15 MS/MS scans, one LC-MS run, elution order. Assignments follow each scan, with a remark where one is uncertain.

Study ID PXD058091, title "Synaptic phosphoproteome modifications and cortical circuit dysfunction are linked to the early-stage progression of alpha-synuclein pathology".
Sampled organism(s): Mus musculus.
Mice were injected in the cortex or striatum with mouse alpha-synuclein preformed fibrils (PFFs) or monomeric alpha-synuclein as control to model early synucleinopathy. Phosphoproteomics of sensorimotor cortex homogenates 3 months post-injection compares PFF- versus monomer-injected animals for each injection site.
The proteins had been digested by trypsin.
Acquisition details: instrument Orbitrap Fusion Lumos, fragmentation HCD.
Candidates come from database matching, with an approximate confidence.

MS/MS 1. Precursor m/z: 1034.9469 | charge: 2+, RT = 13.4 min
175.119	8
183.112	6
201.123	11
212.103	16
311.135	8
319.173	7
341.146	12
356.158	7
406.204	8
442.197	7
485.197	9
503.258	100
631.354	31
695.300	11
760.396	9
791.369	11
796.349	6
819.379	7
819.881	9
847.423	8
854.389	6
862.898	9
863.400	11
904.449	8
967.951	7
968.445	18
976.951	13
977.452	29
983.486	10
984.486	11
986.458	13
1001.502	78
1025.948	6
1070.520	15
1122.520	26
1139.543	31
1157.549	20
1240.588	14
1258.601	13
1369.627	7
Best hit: EVSGPNETSS[+79.9663]PGSEKPSGSR
Confidence: 98%
Alternatives: n/a
Formula: C79H130N25O38P
Bonds covered: 9 of 19
Protein: SRC kinase signaling inhibitor 1 (Srcin1, Q9QWI6)
Species: Mus musculus
Neutral mass: 2067.879 Da
Peaks accounted for:
m/z 175.12: y1
m/z 319.17: y3
m/z 406.20: y4
m/z 503.26: y5
m/z 631.35: y6
m/z 760.40: y7
m/z 847.42: y8
m/z 904.45: y9
m/z 1001.50: y10
m/z 983.49: y10-18
m/z 1070.52: y11-98
m/z 1157.55: y12-98
m/z 1258.60: y13-98
m/z 695.30: b7-18
m/z 796.35: b8-18
m/z 201.12: a2
m/z 1025.95: parent-18^2+
m/z 212.10: internal PN
m/z 341.15: internal PNE
m/z 356.16: internal SGPN
m/z 442.20: internal PNET
m/z 984.49: y10-18 iso1

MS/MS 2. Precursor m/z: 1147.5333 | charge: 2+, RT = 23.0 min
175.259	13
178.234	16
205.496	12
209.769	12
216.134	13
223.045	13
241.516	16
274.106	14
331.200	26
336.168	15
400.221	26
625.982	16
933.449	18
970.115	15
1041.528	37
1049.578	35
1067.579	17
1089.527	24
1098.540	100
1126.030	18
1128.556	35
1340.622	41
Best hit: SPERTEEVLSPDGSPSKS[+79.9663]PSK
Confidence: 80%
Alternatives: n/a
Neutral mass: 2293.052 Da
Peaks accounted for:
m/z 331.20: y3
m/z 1041.53: b9
m/z 1128.56: b10
m/z 1340.62: b12
m/z 216.13: y2-18
m/z 400.22: y4-98
m/z 933.45: b18-98^2+
m/z 1098.54: parent-98^2+

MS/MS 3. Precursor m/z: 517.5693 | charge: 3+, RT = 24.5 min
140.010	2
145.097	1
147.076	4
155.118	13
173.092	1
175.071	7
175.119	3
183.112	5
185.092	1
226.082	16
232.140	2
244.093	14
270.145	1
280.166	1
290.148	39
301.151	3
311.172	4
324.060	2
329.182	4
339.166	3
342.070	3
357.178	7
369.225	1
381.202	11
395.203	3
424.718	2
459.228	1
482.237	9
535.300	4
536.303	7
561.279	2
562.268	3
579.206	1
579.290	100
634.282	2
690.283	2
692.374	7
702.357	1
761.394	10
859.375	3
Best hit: no reliable match
Neutral mass: 1549.686 Da

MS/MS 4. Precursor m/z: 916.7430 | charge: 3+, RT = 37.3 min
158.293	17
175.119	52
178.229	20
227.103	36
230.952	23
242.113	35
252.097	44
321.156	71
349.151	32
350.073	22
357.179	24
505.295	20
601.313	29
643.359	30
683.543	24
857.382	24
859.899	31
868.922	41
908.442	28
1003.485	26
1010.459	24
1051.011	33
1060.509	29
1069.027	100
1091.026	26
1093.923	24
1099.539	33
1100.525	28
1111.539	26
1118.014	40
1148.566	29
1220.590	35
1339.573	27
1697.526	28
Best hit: no peptide assigned
Neutral mass: 2747.207 Da

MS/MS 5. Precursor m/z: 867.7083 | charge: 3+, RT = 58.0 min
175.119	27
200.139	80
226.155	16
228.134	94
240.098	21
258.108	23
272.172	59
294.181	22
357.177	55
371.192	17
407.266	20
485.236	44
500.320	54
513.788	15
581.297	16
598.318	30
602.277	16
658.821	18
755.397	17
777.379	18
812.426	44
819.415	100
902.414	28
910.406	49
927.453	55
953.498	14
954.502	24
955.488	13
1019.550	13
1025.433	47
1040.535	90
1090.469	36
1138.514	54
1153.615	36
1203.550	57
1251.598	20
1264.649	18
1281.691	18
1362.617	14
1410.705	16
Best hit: none found
Neutral mass: 2600.103 Da

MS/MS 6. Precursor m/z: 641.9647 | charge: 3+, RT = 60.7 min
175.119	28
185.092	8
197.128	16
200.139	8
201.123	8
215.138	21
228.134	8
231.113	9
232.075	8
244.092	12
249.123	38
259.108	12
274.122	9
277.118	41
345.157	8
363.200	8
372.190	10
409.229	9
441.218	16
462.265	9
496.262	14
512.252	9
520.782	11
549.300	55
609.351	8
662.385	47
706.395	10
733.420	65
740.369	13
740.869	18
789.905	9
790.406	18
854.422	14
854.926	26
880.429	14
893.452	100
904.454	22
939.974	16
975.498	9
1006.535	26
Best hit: SPQVLYS[+79.9663]PVS[+79.9663]PLSPHR
Confidence: 50%
Alternatives: S[+79.9663]PQVLYS[+79.9663]PVSPLSPHR (prob. 10%); SPQVLY[+79.9663]SPVS[+79.9663]PLSPHR (prob. 10%); S[+79.9663]PQVLYSPVS[+79.9663]PLSPHR (prob. 10%)
Neutral mass: 1922.872 Da
Peaks accounted for, assuming the first:
m/z 175.12: y1
m/z 409.23: y3
m/z 496.26: y4
m/z 609.35: y5
m/z 706.40: y6
m/z 185.09: b2

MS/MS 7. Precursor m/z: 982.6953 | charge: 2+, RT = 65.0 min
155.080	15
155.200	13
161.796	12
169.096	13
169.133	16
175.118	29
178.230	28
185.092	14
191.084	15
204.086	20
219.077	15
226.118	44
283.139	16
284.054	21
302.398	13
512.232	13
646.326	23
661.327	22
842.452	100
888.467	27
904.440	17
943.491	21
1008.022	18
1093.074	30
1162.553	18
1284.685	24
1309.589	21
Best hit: unknown
Neutral mass: 1963.376 Da

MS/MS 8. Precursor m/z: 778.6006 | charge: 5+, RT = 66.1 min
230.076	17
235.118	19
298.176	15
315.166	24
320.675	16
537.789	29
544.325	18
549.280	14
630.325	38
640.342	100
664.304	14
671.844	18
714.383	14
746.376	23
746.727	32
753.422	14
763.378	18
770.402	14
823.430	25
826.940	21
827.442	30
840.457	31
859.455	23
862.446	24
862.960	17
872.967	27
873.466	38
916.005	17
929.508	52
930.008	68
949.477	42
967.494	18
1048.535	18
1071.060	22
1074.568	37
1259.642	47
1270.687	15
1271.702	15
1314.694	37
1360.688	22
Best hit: unassigned
Neutral mass: 3887.967 Da
Part of the spectrum fits: VPTPNVSVVDLTC[+57.0215]R [z=2] - b3 298.18, y4 549.28, y5 664.30, y6 763.38, y7 862.45, y8 949.48, y11 1259.64, y12 1360.69

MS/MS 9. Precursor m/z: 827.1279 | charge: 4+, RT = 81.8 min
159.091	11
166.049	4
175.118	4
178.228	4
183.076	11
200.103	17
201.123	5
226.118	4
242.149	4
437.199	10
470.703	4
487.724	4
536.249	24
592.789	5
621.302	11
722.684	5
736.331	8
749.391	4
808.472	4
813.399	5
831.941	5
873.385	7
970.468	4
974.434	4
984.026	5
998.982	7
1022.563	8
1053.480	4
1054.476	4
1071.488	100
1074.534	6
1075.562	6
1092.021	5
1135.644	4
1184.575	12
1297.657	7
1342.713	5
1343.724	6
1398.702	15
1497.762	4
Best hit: none found
Neutral mass: 3304.482 Da

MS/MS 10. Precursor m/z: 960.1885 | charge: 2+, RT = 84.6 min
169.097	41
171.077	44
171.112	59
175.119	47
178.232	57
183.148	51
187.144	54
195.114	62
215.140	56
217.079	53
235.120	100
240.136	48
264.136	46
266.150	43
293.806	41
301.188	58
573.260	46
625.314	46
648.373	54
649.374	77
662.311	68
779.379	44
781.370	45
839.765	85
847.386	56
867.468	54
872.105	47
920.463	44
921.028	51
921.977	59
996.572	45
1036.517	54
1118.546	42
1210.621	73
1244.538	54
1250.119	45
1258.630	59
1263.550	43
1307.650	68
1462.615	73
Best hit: no reliable match
Neutral mass: 1918.362 Da

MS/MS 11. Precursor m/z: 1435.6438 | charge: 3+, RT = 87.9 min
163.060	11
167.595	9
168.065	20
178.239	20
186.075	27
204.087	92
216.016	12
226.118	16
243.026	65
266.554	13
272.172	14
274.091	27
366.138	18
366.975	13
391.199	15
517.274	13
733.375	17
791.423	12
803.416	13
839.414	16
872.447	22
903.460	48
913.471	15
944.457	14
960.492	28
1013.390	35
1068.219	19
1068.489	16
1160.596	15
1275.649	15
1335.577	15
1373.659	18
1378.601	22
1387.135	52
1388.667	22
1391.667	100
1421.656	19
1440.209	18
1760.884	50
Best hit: no reliable match
Neutral mass: 4303.910 Da

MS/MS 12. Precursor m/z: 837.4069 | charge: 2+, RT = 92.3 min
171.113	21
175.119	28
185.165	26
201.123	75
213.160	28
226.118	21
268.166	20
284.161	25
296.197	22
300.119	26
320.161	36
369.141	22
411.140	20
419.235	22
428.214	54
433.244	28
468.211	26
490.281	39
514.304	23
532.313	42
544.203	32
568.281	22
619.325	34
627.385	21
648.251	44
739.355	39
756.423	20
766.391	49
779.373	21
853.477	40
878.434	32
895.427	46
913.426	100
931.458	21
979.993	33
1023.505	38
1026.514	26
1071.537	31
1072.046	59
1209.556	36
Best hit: VLTAFLPDSSVSGTS[+79.9663]L
Confidence: 70%
Alternatives: VLTAFLPDSSVS[+79.9663]GTSL (prob. 10%); VLTAFLPDSSVSGT[+79.9663]SL (prob. 10%)
Protein: Protein furry homolog (Fry, E9Q8I9)
Species: Mus musculus
Neutral mass: 1672.799 Da
Peaks accounted for, assuming the first:
m/z 544.20: y5
m/z 213.16: b2
m/z 532.31: b5
m/z 201.12: y2-98
m/z 296.20: b3-18
m/z 514.30: b5-18
m/z 627.39: b6-18
m/z 185.17: a2
m/z 300.12: internal PDS
m/z 320.16: internal TAF
m/z 433.24: internal LTAF

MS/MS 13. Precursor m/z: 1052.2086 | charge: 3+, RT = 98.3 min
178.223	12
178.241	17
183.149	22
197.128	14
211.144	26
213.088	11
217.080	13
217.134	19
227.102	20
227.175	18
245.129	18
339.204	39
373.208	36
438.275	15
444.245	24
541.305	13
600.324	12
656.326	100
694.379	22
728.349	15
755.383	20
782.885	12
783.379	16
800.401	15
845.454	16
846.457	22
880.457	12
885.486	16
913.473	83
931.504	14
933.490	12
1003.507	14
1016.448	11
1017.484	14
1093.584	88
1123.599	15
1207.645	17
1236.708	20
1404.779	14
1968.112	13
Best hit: KGGQAVDSGIPLLSVS[+79.9663]DPFIPLQVPDAPEK
Confidence: 60%
Alternatives: KGGQAVDSGIPLLS[+79.9663]VSDPFIPLQVPDAPEK (prob. 30%)
Protein: AP2-associated protein kinase 1 (Aak1, Q3UHJ0)
Species: Mus musculus
Neutral mass: 3153.604 Da
Peaks accounted for, assuming the first:
m/z 373.21: y3
m/z 444.25: y4
m/z 755.38: y7
m/z 1093.58: y10
m/z 541.31: b6
m/z 656.33: b7
m/z 800.40: b9
m/z 913.47: b10
m/z 1123.60: b12
m/z 1236.71: b13
m/z 1404.78: b15-18
m/z 183.15: internal IP-28
m/z 197.13: internal VP
m/z 211.14: internal IP
m/z 213.09: internal DP
m/z 217.13: internal PF-28
m/z 227.10: internal PE
m/z 227.18: internal LL
m/z 245.13: internal PF
m/z 339.20: internal PLQ

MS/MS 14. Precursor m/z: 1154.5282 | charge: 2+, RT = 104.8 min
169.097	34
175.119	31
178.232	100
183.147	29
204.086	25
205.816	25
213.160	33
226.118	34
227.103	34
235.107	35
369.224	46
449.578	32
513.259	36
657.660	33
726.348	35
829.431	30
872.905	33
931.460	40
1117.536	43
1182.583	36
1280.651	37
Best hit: no reliable match
Neutral mass: 2307.042 Da

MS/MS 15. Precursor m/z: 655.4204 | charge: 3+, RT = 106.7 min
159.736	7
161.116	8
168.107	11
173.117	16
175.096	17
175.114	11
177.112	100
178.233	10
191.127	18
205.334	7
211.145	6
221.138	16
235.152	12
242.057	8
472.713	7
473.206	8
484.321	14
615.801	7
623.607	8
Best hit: SNLSLLLLLLVLGMPLVR
Confidence: 45%
Alternatives: n/a
Neutral mass: 1963.239 Da
Peaks accounted for:
m/z 484.32: y4